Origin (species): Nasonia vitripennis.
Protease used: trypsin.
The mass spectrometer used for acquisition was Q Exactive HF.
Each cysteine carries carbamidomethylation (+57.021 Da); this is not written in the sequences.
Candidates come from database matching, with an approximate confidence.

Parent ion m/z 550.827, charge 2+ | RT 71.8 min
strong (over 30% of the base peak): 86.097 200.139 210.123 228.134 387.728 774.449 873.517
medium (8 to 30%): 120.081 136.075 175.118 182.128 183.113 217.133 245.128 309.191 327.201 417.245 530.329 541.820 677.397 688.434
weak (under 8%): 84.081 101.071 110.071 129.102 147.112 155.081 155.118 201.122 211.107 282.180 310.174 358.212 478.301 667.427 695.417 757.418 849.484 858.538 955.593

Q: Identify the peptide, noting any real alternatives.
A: QVVPFILER (0.99)

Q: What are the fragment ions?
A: imm(L/I) = 86.097, a1 = 101.071, imm(F) = 120.081, y1 = 175.118, a2 = 200.139, b2-H2O = 210.123, b2-NH3 = 211.107, PF-CO internal = 217.133, b2 = 228.134, PF internal = 245.128, b3-H2O = 309.191, b3-NH3 = 310.174, b3 = 327.201, PFI internal = 358.212, y6^2 = 387.728, y3 = 417.245, y4 = 530.329, precursor-H2O^2 = 541.820, y5 = 677.397, y6-NH3 = 757.418, y6 = 774.449, y7 = 873.517